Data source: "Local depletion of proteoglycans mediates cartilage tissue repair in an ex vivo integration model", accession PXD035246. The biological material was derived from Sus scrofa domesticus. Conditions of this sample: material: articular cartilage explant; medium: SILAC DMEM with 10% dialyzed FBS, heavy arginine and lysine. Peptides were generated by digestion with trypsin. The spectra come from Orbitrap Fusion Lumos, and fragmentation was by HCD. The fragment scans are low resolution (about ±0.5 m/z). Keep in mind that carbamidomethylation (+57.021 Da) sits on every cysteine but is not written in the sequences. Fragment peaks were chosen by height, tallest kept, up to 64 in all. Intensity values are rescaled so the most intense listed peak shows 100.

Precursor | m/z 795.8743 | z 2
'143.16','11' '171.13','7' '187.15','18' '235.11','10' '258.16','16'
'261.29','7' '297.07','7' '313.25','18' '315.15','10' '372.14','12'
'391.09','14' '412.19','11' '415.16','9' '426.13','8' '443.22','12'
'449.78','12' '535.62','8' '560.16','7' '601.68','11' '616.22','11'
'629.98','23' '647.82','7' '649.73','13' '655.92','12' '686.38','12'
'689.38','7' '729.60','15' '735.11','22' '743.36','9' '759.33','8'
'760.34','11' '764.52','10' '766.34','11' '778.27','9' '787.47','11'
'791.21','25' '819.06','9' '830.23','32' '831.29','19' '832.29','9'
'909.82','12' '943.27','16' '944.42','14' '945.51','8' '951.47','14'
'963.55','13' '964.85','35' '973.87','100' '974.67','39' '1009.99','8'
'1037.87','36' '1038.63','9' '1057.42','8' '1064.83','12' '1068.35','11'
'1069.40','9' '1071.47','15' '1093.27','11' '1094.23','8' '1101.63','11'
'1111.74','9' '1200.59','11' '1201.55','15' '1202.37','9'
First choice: MMQEQLAEM[+15.9949]AVSAK[+8.0142] - 0.99
Modifications: oxidation on M9 and a heavy SILAC label on K14 | Formula: C58[13C]6H111N15[15N]2O23S3 | Monoisotopic mass: 1589.7343 Da | Precursor error: -0.1 ppm | Share of listed intensity explained: 19% | Bonds covered: 6 of 13 | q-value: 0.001
Ion assignments: 313.25 y_3, 412.19 y_4, 759.33 y_7, 830.23 y_8, 1071.47 y_10, 1200.59 y_11, 391.09 b_3, 235.11 a_2, 629.98 b_5-18 or y_6, 943.27 y_9 or b_8-18, 831.29 y_8+i